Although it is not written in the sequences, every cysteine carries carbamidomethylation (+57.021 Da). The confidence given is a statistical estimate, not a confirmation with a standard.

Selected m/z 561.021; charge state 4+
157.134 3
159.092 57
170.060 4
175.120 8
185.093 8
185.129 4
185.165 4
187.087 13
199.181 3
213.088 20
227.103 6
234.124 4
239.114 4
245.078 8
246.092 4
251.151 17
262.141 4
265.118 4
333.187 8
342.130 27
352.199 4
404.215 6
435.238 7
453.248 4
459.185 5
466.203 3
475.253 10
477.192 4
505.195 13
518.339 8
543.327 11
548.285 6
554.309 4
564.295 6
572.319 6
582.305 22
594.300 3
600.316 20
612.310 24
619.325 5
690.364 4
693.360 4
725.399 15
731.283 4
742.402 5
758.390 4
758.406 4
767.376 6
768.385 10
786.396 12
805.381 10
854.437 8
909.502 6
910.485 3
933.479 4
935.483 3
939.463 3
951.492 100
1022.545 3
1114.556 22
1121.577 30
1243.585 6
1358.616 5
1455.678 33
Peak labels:
mz,ion
262.141,y2
404.215,y4
475.253,y5
612.310,y6
725.399,y7
854.437,y8
951.492,y9
1114.556,y10
1358.616,y12
1455.678,y13
251.151,b2
352.199,b3
453.248,b4
600.316,b5
786.396,b6
594.300,y6-18
933.479,y9-18
435.238,b4-18
582.305,b5-18
768.385,b6-18
572.319,a5
185.093,int. PD-28
213.088,int. PD
227.103,int. PE
239.114,int. HT
245.078,int. DE
342.130,int. PDE
505.195,int. PDEY
548.285,int. PEIHA
619.325,int. PEIHAA
159.092,imm. W
Possible identities:
#1 LHTTFWPDEYPEIHAAADK [99%]
Elemental formula: C104H145N25O31 | Monoisotopic mass: 2240.0538 Da | Explained intensity: 72% | Cleavages seen: 14 of 18 | Order taken from the database: L1-H2, D8-E9, D18-K19

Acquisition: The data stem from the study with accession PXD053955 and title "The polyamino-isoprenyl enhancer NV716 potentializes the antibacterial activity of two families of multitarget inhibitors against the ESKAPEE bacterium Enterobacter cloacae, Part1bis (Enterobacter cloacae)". Taxon: Enterobacter cloacae. Recorded for this sample: strain: ATCC 23355; material: cell lysate; extract: streptavidin enrichment of click-labelled proteins. Enzyme: trypsin. These spectra were measured on Q Exactive Plus. Note that fragments of known charge are reported as if singly charged.